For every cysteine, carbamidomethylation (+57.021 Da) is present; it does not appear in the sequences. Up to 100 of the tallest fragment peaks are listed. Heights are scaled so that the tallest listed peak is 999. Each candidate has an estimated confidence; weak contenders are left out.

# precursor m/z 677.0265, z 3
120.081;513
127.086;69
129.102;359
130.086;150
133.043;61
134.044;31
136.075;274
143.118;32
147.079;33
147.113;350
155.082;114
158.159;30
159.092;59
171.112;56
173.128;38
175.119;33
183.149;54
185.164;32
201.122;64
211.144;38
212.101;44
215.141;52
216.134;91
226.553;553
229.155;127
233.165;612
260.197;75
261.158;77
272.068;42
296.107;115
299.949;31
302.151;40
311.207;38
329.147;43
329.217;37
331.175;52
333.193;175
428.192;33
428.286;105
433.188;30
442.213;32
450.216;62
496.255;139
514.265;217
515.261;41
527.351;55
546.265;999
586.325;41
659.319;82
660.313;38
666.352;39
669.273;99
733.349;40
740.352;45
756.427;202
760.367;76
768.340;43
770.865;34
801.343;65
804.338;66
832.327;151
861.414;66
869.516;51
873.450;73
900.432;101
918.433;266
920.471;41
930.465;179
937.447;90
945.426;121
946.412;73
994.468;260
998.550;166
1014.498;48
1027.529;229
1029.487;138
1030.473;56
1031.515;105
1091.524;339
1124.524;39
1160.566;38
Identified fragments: y1+ at 147.11 | y2+ at 333.19 | y3+ at 496.26 | y4+ at 659.32 | y5+ at 760.37 | y6+ at 861.41 | y7+ at 918.43 | y8+ at 1031.52 | y9+ at 1160.57 | b2+ at 216.13 | b3+ at 329.22 | b4+ at 428.29 | b5+ at 527.35 | b7+ at 756.43 | b8+ at 869.52 | b9+ at 998.55 | y1-H2O+ at 129.10 | y1-NH3+ at 130.09 | y7-H2O+ at 900.43 | y8-NH3+ at 1014.50 | b3-H2O+ at 311.21 | int. VND at 329.15 | immonium Y at 136.08 | immonium W at 159.09
Proposed peptide: SKLVVNDLELGTTYYWK
Confidence in the match: confident
Modifications: none | Calculated mass: 2028.0568 Da | Mass error: +0.4 ppm | Backbone bonds with an ion: 14 of 16 | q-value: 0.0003 | Protein: Fibronectin type-III domain-containing protein (CBS1_06750, A0ABX5QSF4) | Measured neutral mass: 2028.058 Da | Termini: one end was not made by the enzyme | Residues whose order the peaks leave open: S1-K2, N6-D7

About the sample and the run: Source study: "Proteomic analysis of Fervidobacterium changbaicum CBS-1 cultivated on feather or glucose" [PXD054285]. The material is from Fervidobacterium changbaicum. The digesting enzyme was trypsin. The instrument was Orbitrap Exploris 480.